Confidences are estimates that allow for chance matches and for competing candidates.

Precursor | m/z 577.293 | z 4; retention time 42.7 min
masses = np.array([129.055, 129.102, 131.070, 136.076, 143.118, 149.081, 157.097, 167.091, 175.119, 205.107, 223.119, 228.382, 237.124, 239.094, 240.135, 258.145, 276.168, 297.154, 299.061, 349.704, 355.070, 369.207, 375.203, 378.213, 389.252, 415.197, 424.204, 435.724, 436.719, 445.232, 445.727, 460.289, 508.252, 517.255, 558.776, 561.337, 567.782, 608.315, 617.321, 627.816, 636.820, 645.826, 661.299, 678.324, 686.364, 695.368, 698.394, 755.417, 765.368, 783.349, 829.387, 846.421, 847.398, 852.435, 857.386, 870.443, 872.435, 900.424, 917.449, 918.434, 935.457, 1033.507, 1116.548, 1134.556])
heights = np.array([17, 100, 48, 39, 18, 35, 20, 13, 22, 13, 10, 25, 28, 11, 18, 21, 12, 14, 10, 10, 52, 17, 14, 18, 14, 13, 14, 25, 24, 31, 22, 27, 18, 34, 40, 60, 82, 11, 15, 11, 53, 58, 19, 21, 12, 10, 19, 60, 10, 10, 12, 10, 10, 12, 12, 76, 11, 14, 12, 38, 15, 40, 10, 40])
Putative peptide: KYSQGNVS[Dehydrated]AVGVTYDGHTALTR, probability 70%
Peak labels:
m/z 129.102: internal VG-CO
m/z 136.076: Imm-Y
m/z 157.097: internal VG
m/z 175.119: y1
m/z 240.135: internal VS[Dehydrated]A
m/z 258.145: internal GVT
m/z 276.168: y2
m/z 297.154: internal S[Dehydrated]AVG
m/z 349.704: y6++
m/z 369.207: y7-H2O++
m/z 378.213: y7++
m/z 389.252: y3
m/z 415.197: b8-NH3++
m/z 435.724: y8++
m/z 460.289: y4
m/z 508.252: y9-H2O++
m/z 517.255: y9++
m/z 558.776: y10-H2O++
m/z 561.337: y5
m/z 567.782: y10++
m/z 608.315: y11-H2O++
m/z 617.321: y11++
m/z 636.820: y12-H2O++
m/z 645.826: y12++
m/z 661.299: b6-NH3
m/z 678.324: b6
m/z 686.364: y13-H2O++
m/z 695.368: y13++
m/z 698.394: y6
m/z 755.417: y7
m/z 829.387: b8-NH3
m/z 846.421: b8
m/z 852.435: y8-H2O
m/z 870.443: y8
m/z 900.424: b9-NH3
m/z 917.449: b9
m/z 1033.507: y9
m/z 1116.548: y10-H2O
m/z 1134.556: y10

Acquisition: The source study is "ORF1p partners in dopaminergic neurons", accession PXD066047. The digesting enzyme was trypsin. The peptide ions were fragmented by HCD; the mass spectrometer was Orbitrap Exploris 480.